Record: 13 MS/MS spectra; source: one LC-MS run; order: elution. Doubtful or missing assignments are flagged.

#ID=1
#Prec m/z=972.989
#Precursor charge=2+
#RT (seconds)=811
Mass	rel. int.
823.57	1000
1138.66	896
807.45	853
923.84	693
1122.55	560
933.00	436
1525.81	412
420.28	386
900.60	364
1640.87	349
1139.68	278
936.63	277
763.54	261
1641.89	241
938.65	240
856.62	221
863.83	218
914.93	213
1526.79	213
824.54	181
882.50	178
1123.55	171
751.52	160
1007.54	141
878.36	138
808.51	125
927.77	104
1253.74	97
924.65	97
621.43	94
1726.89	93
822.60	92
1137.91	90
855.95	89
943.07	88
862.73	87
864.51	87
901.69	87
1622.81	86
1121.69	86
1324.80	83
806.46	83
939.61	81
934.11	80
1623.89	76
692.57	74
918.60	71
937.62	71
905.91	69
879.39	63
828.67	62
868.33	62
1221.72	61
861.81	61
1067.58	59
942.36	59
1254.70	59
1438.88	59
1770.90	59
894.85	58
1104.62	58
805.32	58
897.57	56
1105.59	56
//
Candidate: (itraq8)-N(deam)SNADAEDK(itraq8)SER
Assignment confidence: firm
Theoretical neutral mass: 1943.9646 Da | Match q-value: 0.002
Marked peaks: 420.28: b1, 621.43: b3, 692.57: b4, 763.54: y11 2+, 806.46: y4-NH3, 807.45: b5, 808.51: b5 iso1, 823.57: y4, 824.54: y4 iso1, 878.36: b6, 879.39: b6 iso1, 938.65: y5, 939.61: y5 iso1, 1007.54: b7, 1067.58: y6, 1104.62: b8-H2O, 1121.69: y7-NH3, 1122.55: b8, 1123.55: b8 iso1, 1138.66: y7, 1139.68: y7 iso1, 1253.74: y8, 1254.70: y8 iso1, 1324.80: y9, 1438.88: y10, 1525.81: y11, 1526.79: y11 iso1, 1641.89: b10, 1770.90: b11

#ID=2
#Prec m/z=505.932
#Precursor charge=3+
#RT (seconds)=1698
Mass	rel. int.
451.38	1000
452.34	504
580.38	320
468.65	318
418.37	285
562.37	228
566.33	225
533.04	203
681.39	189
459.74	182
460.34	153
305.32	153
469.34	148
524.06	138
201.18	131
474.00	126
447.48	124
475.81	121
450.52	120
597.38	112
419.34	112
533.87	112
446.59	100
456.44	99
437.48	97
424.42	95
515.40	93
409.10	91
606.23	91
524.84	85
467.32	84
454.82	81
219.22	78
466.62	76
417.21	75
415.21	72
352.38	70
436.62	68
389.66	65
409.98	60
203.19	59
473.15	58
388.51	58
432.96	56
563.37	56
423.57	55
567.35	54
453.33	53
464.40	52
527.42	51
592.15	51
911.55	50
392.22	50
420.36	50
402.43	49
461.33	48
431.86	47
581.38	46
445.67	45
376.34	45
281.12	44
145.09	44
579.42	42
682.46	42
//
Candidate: (itraq8)-FNDGTD(-h2o)EK(itraq8)
Assignment confidence: tentative
Not ruled out: (itraq8)-FNDGT(-h2o)DEK(itraq8) - speculative
Marked peaks for the leading candidate: 389.66: y4 2+, 418.37: y5 2+, 424.42: a1, 451.38: y1, 459.74: b6-H2O 2+, 468.65: b6 2+, 475.81: y6 2+, 533.04: y7 2+, 562.37: y2-H2O, 566.33: b2, 567.35: b2 iso1, 580.38: y2, 581.38: y2 iso1, 681.39: b3, 682.46: b3 iso1

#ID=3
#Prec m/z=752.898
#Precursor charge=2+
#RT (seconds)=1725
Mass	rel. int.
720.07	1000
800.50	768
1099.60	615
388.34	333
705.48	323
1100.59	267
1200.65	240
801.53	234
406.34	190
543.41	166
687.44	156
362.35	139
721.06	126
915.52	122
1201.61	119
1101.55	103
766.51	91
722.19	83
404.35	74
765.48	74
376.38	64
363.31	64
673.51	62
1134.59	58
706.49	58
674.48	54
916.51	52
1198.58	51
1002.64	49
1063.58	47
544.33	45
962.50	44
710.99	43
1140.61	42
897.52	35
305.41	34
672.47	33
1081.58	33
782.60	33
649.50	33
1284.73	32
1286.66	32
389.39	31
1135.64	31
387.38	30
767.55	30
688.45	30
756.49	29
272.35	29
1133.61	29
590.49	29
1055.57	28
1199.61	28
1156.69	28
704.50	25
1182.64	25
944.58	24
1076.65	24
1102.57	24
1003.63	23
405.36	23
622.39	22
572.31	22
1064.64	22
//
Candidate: (itraq8)-TPSN(deam)GAEGLTPR
Assignment confidence: firm
Theoretical neutral mass: 1503.7836 Da | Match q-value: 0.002
Marked peaks: 272.35: y2, 406.34: b1, 543.41: y5, 544.33: y5 iso1, 572.31: b3-H2O, 590.49: b3, 672.47: y6, 687.44: b4-H2O, 705.48: b4, 706.49: b4 iso1, 800.50: y8, 801.53: y8 iso1, 897.52: y9-H2O, 915.52: y9, 916.51: y9 iso1, 944.58: b7-H2O, 962.50: b7, 1081.58: y11-H2O, 1099.60: y11, 1100.59: y11 iso1

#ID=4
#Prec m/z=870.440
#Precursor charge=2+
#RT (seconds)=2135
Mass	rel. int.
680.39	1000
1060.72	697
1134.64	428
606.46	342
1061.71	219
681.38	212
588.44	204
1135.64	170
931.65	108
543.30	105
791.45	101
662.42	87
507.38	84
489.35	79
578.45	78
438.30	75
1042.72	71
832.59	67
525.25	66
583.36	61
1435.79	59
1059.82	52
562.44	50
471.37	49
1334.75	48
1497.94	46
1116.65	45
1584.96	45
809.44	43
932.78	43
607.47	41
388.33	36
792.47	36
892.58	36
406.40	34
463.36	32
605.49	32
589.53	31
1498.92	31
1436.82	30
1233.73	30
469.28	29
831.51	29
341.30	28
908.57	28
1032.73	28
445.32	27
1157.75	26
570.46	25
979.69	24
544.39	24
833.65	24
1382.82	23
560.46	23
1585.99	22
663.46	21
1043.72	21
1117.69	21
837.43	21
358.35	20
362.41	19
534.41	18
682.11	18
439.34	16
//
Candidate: (itraq8)-TTVPEVEPPQDSH
Assignment confidence: firm
Theoretical neutral mass: 1738.8680 Da | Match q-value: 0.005
Marked peaks: 358.35: y3, 406.40: b1, 469.28: y4-NH3, 489.35: b2-H2O, 507.38: b2, 578.45: a3, 583.36: y5, 588.44: b3-H2O, 589.53: b3-H2O iso1, 606.46: b3, 607.47: b3 iso1, 662.42: y6-H2O, 680.39: y6, 681.38: y6 iso1, 791.45: y7-H2O, 809.44: y7, 832.59: b5, 833.65: b5 iso1, 908.57: y8, 931.65: b6, 932.78: b6 iso1, 1032.73: a7, 1042.72: b7-H2O, 1043.72: b7-H2O iso1, 1060.72: b7, 1061.71: b7 iso1, 1116.65: y10-H2O, 1117.69: y10-H2O iso1, 1134.64: y10, 1135.64: y10 iso1, 1157.75: b8, 1233.73: y11, 1334.75: y12, 1382.82: b10, 1497.94: b11, 1498.92: b11 iso1, 1584.96: b12, 1585.99: b12 iso1

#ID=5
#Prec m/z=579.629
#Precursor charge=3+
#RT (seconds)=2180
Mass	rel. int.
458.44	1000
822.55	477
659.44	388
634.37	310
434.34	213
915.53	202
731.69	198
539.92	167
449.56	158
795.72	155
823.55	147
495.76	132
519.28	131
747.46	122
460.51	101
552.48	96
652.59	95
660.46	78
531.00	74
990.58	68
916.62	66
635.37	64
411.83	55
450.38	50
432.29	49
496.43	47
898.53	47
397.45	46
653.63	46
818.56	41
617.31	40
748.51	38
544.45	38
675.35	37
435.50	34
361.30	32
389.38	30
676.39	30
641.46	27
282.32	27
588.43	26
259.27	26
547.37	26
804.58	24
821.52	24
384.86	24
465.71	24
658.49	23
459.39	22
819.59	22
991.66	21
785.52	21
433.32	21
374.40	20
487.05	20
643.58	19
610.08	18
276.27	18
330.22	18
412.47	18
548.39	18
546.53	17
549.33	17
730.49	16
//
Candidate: (itraq8)-EPGAYPALDSRQE
Assignment confidence: firm
Theoretical neutral mass: 1735.8684 Da | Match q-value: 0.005
Marked peaks: 374.40: y6 2+, 432.29: y3, 434.34: b1, 435.50: b1 iso1, 458.44: y8 2+, 460.51: b6 2+, 495.76: b7 2+, 519.28: y4, 539.92: y9 2+, 552.48: b8 2+, 588.43: b3, 617.31: y5-NH3, 634.37: y5, 635.37: y5 iso1, 641.46: b4-H2O, 652.59: y12 2+, 659.44: b4, 660.46: b4 iso1, 731.69: b11 2+, 747.46: y6, 748.51: y6 iso1, 795.72: b12 2+, 804.58: b5-H2O, 818.56: y7, 819.59: y7 iso1, 822.55: b5, 823.55: b5 iso1, 898.53: y8-NH3, 915.53: y8, 916.62: y8 iso1, 990.58: b7, 991.66: b7 iso1

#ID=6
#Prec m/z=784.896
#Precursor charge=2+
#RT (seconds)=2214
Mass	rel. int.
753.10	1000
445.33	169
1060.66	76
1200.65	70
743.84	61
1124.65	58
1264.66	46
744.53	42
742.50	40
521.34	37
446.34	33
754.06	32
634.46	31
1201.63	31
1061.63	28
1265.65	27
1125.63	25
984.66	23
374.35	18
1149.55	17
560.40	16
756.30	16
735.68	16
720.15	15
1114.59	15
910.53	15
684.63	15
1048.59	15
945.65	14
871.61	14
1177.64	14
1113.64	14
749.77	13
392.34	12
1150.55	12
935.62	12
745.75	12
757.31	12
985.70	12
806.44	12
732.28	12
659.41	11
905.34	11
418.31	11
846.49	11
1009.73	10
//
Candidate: (itraq8)-SELEM(ox)VN(deam)GNVR
Assignment confidence: good
Theoretical neutral mass: 1567.7819 Da | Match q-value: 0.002
Marked peaks: 445.33: y4, 446.34: y4 iso1, 521.34: b2, 634.46: b3, 910.53: b5, 1124.65: b7, 1125.63: b7 iso1

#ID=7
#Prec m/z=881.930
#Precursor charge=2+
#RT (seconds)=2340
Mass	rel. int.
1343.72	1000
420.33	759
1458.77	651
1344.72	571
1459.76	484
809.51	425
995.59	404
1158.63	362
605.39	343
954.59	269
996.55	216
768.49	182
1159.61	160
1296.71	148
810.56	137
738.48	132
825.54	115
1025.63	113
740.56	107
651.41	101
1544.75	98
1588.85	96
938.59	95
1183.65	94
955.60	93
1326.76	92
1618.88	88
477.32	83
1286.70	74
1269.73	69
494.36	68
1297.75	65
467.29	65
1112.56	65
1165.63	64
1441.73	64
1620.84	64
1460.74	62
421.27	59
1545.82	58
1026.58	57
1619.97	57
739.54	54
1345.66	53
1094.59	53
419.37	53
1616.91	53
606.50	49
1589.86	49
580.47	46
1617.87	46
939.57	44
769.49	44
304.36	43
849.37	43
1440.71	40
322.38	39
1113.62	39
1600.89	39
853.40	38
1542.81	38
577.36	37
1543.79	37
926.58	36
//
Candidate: (itraq8)-N(deam)GQYGEASALYER
Assignment confidence: firm
Theoretical neutral mass: 1761.8476 Da | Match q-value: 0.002
Marked peaks: 304.36: y2, 420.33: b1, 421.27: b1 iso1, 467.29: y3, 477.32: b2, 577.36: a3, 580.47: y4, 605.39: b3, 606.50: b3 iso1, 651.41: y5, 738.48: y6, 739.54: y6 iso1, 740.56: a4, 768.49: b4, 769.49: b4 iso1, 809.51: y7, 810.56: y7 iso1, 825.54: b5, 926.58: a6, 938.59: y8, 939.57: y8 iso1, 954.59: b6, 955.60: b6 iso1, 995.59: y9, 996.55: y9 iso1, 1025.63: b7, 1026.58: b7 iso1, 1094.59: b8-H2O, 1112.56: b8, 1113.62: b8 iso1, 1158.63: y10, 1159.61: y10 iso1, 1165.63: b9-H2O, 1183.65: b9, 1269.73: y11-NH3, 1286.70: y11, 1296.71: b10, 1297.75: b10 iso1, 1326.76: y12-NH3, 1343.72: y12, 1344.72: y12 iso1, 1441.73: b11-H2O, 1588.85: b12, 1589.86: b12 iso1

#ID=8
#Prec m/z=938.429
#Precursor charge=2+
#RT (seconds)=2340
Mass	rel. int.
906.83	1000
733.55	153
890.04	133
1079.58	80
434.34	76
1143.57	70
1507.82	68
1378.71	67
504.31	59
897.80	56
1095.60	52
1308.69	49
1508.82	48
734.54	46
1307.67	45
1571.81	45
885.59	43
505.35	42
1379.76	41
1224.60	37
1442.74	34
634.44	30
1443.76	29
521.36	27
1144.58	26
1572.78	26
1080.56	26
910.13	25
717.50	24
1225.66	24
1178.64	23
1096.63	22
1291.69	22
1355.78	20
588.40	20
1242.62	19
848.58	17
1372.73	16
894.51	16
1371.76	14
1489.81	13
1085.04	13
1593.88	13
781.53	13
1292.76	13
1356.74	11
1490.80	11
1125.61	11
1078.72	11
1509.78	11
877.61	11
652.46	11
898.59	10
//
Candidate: (itraq8)-EAM(ox)EC(cam)SDVIW(diox)QR
Assignment confidence: good
Theoretical neutral mass: 1874.8446 Da | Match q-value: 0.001
Marked peaks: 434.34: b1, 504.31: y3-NH3, 505.35: b2, 521.36: y3, 652.46: b3, 733.55: y5, 734.54: y5 iso1, 1095.60: y8, 1096.63: y8 iso1, 1143.57: b7, 1144.58: b7 iso1, 1242.62: b8, 1355.78: b9, 1356.74: b9 iso1, 1442.74: y11, 1443.76: y11 iso1

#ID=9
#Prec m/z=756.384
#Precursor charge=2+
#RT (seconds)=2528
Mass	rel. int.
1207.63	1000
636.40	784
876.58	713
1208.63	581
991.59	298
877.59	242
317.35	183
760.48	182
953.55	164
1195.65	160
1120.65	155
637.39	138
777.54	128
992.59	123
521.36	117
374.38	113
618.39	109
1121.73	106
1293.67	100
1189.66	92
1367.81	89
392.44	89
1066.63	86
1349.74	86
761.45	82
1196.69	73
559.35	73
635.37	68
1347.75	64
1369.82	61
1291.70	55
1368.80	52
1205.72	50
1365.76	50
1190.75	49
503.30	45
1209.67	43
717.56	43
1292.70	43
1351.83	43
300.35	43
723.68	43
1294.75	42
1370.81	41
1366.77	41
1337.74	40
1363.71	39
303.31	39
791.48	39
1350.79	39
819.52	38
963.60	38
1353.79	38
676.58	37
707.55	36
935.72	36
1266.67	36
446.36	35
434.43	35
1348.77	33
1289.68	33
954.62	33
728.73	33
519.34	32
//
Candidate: (itraq8)-SEDVW(diox)LEAAR
Assignment confidence: good
Theoretical neutral mass: 1510.7570 Da | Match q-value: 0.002
Marked peaks: 300.35: y3-NH3, 317.35: y3, 392.44: b1, 446.36: y4, 503.30: b2-H2O, 521.36: b2, 559.35: y5, 618.39: b3-H2O, 636.40: b3, 637.39: b3 iso1, 707.55: a4, 717.56: b4-H2O, 760.48: y6-NH3, 761.45: y6-NH3 iso1, 777.54: y6, 876.58: y7, 877.59: y7 iso1, 953.55: b5, 954.62: b5 iso1, 991.59: y8, 992.59: y8 iso1, 1066.63: b6, 1120.65: y9, 1121.73: y9 iso1, 1195.65: b7, 1196.69: b7 iso1, 1266.67: b8, 1337.74: b9

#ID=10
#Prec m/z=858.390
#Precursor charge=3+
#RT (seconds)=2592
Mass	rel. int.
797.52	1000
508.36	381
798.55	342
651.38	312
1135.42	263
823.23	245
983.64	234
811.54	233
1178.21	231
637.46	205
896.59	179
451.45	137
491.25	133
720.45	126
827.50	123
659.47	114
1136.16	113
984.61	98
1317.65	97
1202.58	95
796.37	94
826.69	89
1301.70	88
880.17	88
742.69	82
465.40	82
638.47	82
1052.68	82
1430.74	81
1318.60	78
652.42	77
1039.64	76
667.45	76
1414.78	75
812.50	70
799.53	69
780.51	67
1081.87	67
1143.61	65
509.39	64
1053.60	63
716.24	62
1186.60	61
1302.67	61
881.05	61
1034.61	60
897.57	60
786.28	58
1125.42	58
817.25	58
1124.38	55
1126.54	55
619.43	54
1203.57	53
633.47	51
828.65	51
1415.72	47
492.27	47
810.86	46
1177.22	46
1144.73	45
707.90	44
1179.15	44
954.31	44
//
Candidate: (itraq8)-C(cam)SVC(cam)P(ox)DYDLC(cam)SVC(cam)EGK(itraq8)
Assignment confidence: fair
Marked peaks: 451.45: y1, 465.40: b1, 508.36: y2, 509.39: y2 iso1, 619.43: y3-H2O, 633.47: b3-H2O, 637.46: y3, 638.47: y3 iso1, 651.38: b3, 652.42: b3 iso1, 659.47: b8 2+, 780.51: y4-NH3, 797.52: y4, 798.55: y4 iso1, 811.54: b4, 812.50: b4 iso1, 880.17: b12-H2O 2+, 896.59: y5, 897.57: y5 iso1, 983.64: y6, 984.61: y6 iso1, 1039.64: b6, 1143.61: y7, 1144.73: y7 iso1, 1202.58: b7, 1203.57: b7 iso1, 1317.65: b8, 1318.60: b8 iso1, 1430.74: b9

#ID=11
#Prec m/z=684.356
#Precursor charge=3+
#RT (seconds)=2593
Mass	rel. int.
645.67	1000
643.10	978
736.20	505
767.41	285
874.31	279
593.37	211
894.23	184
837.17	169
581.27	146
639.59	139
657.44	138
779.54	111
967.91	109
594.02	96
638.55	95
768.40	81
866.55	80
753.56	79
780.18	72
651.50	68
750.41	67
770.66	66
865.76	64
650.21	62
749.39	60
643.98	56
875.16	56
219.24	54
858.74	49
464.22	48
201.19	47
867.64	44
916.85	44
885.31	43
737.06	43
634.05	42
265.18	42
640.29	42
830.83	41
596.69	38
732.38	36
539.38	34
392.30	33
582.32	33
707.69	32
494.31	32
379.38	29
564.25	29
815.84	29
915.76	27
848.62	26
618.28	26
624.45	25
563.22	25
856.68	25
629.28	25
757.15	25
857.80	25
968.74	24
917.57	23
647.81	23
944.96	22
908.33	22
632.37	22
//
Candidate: (itraq8)-SFVDK(itraq8)VGESN(deam)NM(ox)V
Assignment confidence: fair
Not ruled out: (itraq8)-SFVDK(itraq8)VGESNN(deam)M(ox)V - speculative
Marked peaks for the leading candidate: 265.18: y2, 379.38: y3, 392.30: b1, 494.31: y4, 539.38: b2, 581.27: y5, 582.32: y5 iso1, 593.37: b5 2+, 638.55: b3, 643.10: b6 2+, 736.20: b8 2+, 753.56: b4, 757.15: y11 2+, 767.41: y7, 768.40: y7 iso1, 779.54: b9 2+, 837.17: b10 2+, 866.55: y8, 867.64: y8 iso1, 894.23: b11 2+, 967.91: b12 2+

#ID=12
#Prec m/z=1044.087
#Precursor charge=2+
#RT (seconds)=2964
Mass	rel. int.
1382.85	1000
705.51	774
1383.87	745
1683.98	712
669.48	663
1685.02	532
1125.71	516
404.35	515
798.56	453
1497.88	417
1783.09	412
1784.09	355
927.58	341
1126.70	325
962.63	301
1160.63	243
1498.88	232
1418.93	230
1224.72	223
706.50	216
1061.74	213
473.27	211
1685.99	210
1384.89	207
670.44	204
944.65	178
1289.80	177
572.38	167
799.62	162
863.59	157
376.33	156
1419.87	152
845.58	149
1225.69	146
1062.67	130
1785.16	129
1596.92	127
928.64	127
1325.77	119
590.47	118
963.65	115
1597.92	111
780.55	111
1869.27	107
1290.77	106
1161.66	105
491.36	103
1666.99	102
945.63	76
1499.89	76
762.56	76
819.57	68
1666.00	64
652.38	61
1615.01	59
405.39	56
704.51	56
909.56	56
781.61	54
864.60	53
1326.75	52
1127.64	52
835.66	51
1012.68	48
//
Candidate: (itraq8)-VSVN(deam)GTVVVEEPVGQLR
Assignment confidence: firm
Theoretical neutral mass: 2086.1577 Da | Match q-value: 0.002
Marked peaks: 376.33: a1, 404.35: b1, 405.39: b1 iso1, 473.27: y4, 491.36: b2, 572.38: y5 or b3-H2O, 590.47: b3, 652.38: y6-NH3, 669.48: y6, 670.44: y6 iso1, 705.51: b4, 706.50: b4 iso1, 762.56: b5, 780.55: y7-H2O, 781.61: y7-H2O iso1, 798.56: y7, 799.62: y7 iso1, 835.66: a6, 845.58: b6-H2O, 863.59: b6, 864.60: b6 iso1, 909.56: y8-H2O, 927.58: y8, 928.64: y8 iso1, 944.65: b7-H2O, 962.63: b7, 963.65: b7 iso1, 1061.74: b8, 1062.67: b8 iso1, 1125.71: y10, 1126.70: y10 iso1, 1160.63: b9, 1161.66: b9 iso1, 1224.72: y11, 1225.69: y11 iso1, 1289.80: b10, 1290.77: b10 iso1, 1325.77: y12, 1326.75: y12 iso1, 1382.85: y13, 1383.87: y13 iso1, 1418.93: b11, 1419.87: b11 iso1, 1497.88: y14, 1596.92: y15, 1615.01: b13, 1666.00: y16-H2O, 1666.99: y16-NH3, 1683.98: y16, 1685.02: y16 iso1

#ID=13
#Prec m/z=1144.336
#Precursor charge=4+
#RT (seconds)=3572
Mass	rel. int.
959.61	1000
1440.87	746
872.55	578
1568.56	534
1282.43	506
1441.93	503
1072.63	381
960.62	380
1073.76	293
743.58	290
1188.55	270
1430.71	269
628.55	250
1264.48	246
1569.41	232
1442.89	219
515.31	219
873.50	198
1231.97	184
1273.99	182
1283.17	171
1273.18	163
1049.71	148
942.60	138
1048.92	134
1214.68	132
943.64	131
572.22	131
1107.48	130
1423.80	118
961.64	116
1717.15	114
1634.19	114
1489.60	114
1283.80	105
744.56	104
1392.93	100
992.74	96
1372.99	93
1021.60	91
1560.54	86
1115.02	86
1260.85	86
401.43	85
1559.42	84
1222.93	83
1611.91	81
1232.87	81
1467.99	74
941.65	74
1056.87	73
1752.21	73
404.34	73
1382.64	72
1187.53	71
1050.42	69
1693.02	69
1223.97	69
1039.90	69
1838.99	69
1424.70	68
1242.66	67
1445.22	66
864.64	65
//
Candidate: (itraq8)-VW(diox)ELGGC(cam)ANK(itraq8)EVLDYSTPTTNGTPEAALSEDINLIR
Assignment confidence: fair
Marked peaks: 401.43: y3, 404.34: b1, 515.31: y4, 628.55: y5, 743.58: y6, 744.56: y6 iso1, 864.64: b4, 872.55: y7, 873.50: y7 iso1, 941.65: y8-H2O, 942.60: y8-NH3, 959.61: y8, 960.62: y8 iso1, 992.74: b12 2+, 1072.63: y9, 1073.76: y9 iso1, 1214.68: y11, 1231.97: b16 2+ or y32-H2O 3+, 1282.43: b17 2+, 1423.80: y13-NH3, 1424.70: y13-NH3 iso1, 1440.87: y13, 1441.93: y13 iso1, 1752.21: b27 2+

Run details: The sample was obtained from Rattus rattus. Recorded for this sample: material: INS-1E insulinoma cells; strain: INS-1E. The peptides result from digestion with trypsin. Instrument: LTQ Orbitrap Velos (fragmentation by CID). Low-resolution MS/MS; allow 0.5 m/z on fragment masses.